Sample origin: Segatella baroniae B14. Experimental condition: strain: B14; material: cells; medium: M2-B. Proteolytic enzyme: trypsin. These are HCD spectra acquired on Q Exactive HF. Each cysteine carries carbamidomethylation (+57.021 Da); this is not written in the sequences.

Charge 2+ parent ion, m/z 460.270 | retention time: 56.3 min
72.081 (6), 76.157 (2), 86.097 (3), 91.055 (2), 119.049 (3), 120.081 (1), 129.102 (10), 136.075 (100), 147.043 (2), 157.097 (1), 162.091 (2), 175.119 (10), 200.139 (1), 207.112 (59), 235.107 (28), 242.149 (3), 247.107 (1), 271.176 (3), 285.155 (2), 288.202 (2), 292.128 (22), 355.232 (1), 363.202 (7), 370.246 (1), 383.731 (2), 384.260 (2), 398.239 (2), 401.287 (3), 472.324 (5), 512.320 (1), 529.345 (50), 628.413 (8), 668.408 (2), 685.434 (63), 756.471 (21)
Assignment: YAGVGALIR (confidence 0.99)
Chemical formula: C42H70N12O11; Intensity explained: 94%; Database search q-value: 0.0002; Protein's organism: Segatella baroniae; Measured neutral mass: 918.525 Da
Identified fragments: 136.08 (imm(Y)); 685.43 (y7); 207.11 (a2); 529.35 (y5); 235.11 (b2); 292.13 (b3); 756.47 (y8); 129.10 (int(GV-CO)); 175.12 (y1); 628.41 (y6); 72.08 (imm(V)); 472.32 (y4); 86.10 (imm(L/I)); 271.18 (y2-NH3); 401.29 (y3); 242.15 (int(GAL)); 288.20 (y2); 285.16 (int(AGVG)); 668.41 (y7-NH3); 384.26 (y3-NH3); 157.10 (int(GV)); 512.32 (y5-NH3); 355.23 (int(GALI))